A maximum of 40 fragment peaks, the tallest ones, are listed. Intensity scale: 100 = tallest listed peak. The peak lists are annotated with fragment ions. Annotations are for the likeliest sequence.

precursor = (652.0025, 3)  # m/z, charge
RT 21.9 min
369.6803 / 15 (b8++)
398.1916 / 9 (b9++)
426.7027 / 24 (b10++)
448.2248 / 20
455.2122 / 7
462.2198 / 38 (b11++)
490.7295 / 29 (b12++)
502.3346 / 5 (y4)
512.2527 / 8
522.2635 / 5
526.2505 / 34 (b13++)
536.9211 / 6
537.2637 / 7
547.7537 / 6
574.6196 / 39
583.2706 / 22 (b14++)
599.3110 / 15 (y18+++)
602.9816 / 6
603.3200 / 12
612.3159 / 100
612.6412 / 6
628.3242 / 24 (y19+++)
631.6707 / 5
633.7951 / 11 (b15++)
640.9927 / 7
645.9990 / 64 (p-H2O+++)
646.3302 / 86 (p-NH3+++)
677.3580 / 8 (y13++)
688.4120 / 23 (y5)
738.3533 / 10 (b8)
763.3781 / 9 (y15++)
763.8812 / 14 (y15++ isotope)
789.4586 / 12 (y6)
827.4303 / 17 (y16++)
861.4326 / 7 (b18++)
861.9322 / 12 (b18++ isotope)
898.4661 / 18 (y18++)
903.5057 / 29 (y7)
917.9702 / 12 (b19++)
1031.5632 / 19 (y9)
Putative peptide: ASAAKGDHGGAGANTWRLLT 0.99
Modified residues: none
Calculated monoisotopic mass: 1952.9817 Da
Explained intensity: 71%
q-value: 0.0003
Protein match: Cytochrome c oxidase subunit 6A2, mitochondrial (Cox6a2, P43023)
Position in protein: 13-32
Measured neutral mass: 1952.986 Da

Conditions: Sample source (organism): Mus musculus. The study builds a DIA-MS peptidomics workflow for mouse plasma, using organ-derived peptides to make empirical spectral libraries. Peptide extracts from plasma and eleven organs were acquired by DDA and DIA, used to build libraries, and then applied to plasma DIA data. Sample details: material: muscle; extract: endogenous peptide extract. Prep note: protease digestion skipped. Analysis was carried out on timsTOF HT.